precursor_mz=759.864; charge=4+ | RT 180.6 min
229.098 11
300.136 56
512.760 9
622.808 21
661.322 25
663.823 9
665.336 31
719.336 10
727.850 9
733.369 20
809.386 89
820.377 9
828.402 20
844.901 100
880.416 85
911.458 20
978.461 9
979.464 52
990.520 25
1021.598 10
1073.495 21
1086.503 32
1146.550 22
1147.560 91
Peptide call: ESFKQEALASWAAYQETGQHLTGQEAR [90%]
Molecular formula: C132H198N38O45
Calculated monoisotopic mass: 3035.4373 Da
Bond coverage: 8 of 26
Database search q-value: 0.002
Protein: Ribbon-helix-helix protein CopG domain-containing protein (PP_2499, Q88JZ4)
Position in protein: 45-71
Species: Pseudomonas putida
Order taken from the database: E1-A7, L8-W11, E16-Q19, H20-L21, T22-R27
What each peak is: y6 661.32, y8 911.46, y12(2+) 663.82, y13(2+) 727.85, y14(2+) 809.39, y15(2+) 844.90, y16(2+) 880.42, b7 820.38, y13-17(2+) 719.34

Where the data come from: The sample was obtained from Pseudomonas putida KT2440. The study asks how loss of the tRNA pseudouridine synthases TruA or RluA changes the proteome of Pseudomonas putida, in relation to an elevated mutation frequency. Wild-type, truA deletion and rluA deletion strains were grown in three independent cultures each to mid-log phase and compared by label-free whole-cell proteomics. Sample conditions: strain: PaW85 (KT2440 isogenic); material: whole cells; genotype: truA deletion; medium: M9 glucose + casamino acids; time: mid-log phase. Cleaved with trypsin. Spectra were acquired on LTQ Orbitrap XL.